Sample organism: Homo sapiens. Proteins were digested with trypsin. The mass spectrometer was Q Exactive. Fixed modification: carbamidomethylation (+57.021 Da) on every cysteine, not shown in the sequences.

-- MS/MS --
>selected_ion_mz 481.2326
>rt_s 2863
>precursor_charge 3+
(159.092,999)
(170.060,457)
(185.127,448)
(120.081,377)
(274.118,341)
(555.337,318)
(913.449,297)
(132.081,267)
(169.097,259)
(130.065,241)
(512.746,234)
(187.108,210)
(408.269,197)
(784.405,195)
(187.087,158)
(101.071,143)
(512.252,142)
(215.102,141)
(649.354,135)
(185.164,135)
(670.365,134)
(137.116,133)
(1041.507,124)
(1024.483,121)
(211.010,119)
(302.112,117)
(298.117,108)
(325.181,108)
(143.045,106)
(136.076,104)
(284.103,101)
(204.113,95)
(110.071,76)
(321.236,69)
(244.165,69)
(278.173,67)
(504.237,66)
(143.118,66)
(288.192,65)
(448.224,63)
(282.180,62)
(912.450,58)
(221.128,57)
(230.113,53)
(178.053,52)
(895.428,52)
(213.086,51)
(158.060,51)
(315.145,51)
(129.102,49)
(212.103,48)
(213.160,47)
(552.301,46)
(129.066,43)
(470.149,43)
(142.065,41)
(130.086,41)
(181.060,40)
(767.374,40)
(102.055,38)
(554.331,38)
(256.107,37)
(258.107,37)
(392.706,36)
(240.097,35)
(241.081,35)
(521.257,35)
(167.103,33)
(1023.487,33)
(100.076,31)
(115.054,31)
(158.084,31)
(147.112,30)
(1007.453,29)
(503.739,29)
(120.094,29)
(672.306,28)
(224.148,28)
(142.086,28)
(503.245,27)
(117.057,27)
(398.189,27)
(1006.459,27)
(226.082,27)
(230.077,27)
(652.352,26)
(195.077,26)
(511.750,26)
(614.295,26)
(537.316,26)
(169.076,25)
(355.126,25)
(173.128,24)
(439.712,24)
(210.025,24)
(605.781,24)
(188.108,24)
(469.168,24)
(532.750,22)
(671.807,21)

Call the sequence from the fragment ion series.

Charge 3+ and m/z 481.2326 put the neutral mass of the precursor at 1440.676 Da.

y series (read from the C-terminus; start 19.018, water plus a proton):
y1 185.127: +166.109 = R(+10.01)
y2 321.236: +136.109 = K(+8.01)
y3 408.269: +87.033 = S
y4 555.337: +147.068 = F
y5 670.365: +115.028 = D
y6 784.405: +114.040 = N
y7 913.449: +129.044 = E
y8 1041.507: +128.058 = Q
Step from the final y ion to the whole peptide (MH+): 400.18 = a gap that this step does not resolve

That gives [400.18]QENDFSK(+8)R(+10); these steps do not settle the rest.

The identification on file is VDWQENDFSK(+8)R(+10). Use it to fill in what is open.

Gap 400.18 -> VDW (400.175)
Its calculated mass is 1440.675 Da, and the precursor gives 1440.676.

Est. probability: 0.99
Explained peaks: 101.071: immonium Q | 102.055: immonium E | 120.081: immonium F | 159.092: immonium W | 185.127: y(1) | 187.108: a(2) | 215.102: b(2) | 224.148: int. SK(+8) | 230.077: int. ND | 230.113: int. QE-CO | 240.097: int. QE-H2O | 258.107: int. QE | 274.118: int. DW-CO | 278.173: y(4) 2+ | 302.112: int. DW | 315.145: int. WQ | 321.236: y(2) | 392.706: y(6) 2+ | 408.269: y(3) | 448.224: y(7)-H2O 2+ | 512.252: y(8)-H2O 2+ | 512.746: y(8)-NH3 2+ | 521.257: y(8) 2+ | 555.337: y(4) | 605.781: y(9)-NH3 2+ | 614.295: y(9) 2+ | 652.352: y(5)-H2O | 670.365: y(5) | 671.807: y(10) 2+ | 672.306: y(10) 2+ M+1 | 767.374: y(6)-NH3 | 784.405: y(6) | 913.449: y(7) | 1023.487: y(8)-H2O | 1024.483: y(8)-NH3 | 1041.507: y(8)